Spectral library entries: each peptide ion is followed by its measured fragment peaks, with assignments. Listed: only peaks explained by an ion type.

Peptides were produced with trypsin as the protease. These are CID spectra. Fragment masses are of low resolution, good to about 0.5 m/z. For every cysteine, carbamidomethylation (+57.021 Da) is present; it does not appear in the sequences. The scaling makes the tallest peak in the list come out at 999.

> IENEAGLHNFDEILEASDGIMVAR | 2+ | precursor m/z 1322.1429
646.4|999 y6
647.5|129 y6 iso1
864.6|165 b8
865.6|90 b8 iso1
919.5|370 y9
920.5|78 y9 iso1
959.2|64 y17²⁺
978.5|195 b9
1048.5|260 y10
1079.6|100 y20²⁺
1125.5|110 b10
1126.5|84 b10 iso1
1161.6|365 y11
1162.7|75 y11 iso1
1201.1|211 y22²⁺
1223.6|64 b11-NH3
1240.5|519 b11
1274.5|172 y12
1275.6|98 y12 iso1
1369.7|123 b12
1385.7|140 y13-H2O
1403.8|464 y13
1404.9|122 y13 iso1
1454.7|81 a13
1465.6|125 b13-NH3
1482.5|253 b13
1483.6|117 b13 iso1
1518.7|173 y14
1519.7|92 y14 iso1
1595.7|213 b14
1666.0|227 y15
1667.1|68 y15 iso1
1707.0|65 b15-H2O
1724.8|296 b15
1725.9|165 b15 iso1
1777.9|63 b16-H2O
1779.9|555 y16
1780.8|342 y16 iso1
1795.7|224 b16
1796.9|79 b16 iso1
1916.9|417 y17
1917.8|209 y17 iso1
1980.0|124 b18-H2O
1980.8|175 b18-NH3
1997.8|619 b18
1998.9|359 b18 iso1
Posterior probability: 0.99

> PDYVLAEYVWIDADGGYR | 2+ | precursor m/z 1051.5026
475.4|233 b4
560.5|320 a5
638.3|634 y6
659.3|179 b6
753.3|999 y7
788.6|310 b7
866.7|876 y8
951.5|871 b8
1151.5|691 y10
1314.8|696 y11
1315.7|135 y11 iso1
1443.5|211 y12
1444.6|148 y12 iso1
1514.9|315 y13
1515.7|182 y13 iso1
1628.0|294 y14
1651.0|251 b14
Posterior probability: 0.99

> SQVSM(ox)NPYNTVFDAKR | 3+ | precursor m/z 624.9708
216.0|68 b2
315.2|36 b3
662.9|61 y11²⁺
736.7|81 y12²⁺
780.2|604 y13²⁺
829.7|999 y14²⁺
950.6|20 y8
Posterior probability: 0.99

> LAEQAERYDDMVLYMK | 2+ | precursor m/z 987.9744
441.2|105 y3
554.4|137 y4
596.6|91 b10²⁺
642.3|47 b6
653.5|49 y5
661.8|45 b11²⁺
711.5|193 b12²⁺
768.2|87 b13²⁺
784.2|408 y6
785.3|117 y6 iso1
831.3|90 y13²⁺
881.5|97 y7-H2O
895.8|70 y14²⁺
899.5|164 y7
900.4|43 y7 iso1
1076.6|407 b9
1077.6|182 b9 iso1
1191.5|999 b10
1192.6|549 b10 iso1
1304.6|45 b11-H2O
1322.6|400 b11
1323.5|134 b11 iso1
1333.5|83 y10
1393.7|88 a12
1421.7|606 b12
1422.7|288 b12 iso1
1506.8|101 a13
1534.6|711 b13
1535.7|307 b13 iso1
1697.8|419 b14
1698.8|331 b14 iso1
1828.7|154 b15
1829.9|135 b15 iso1
Posterior probability: 0.99

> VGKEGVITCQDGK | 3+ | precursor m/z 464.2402
342.4|134 b7²⁺
354.7|619 y6²⁺
393.1|103 b8²⁺
411.2|306 y7²⁺
570.4|727 b6
594.4|356 b11²⁺
607.3|805 y5
646.6|587 y12²⁺
683.5|326 b7
684.5|184 b7 iso1
708.3|999 y6
Posterior probability: 0.99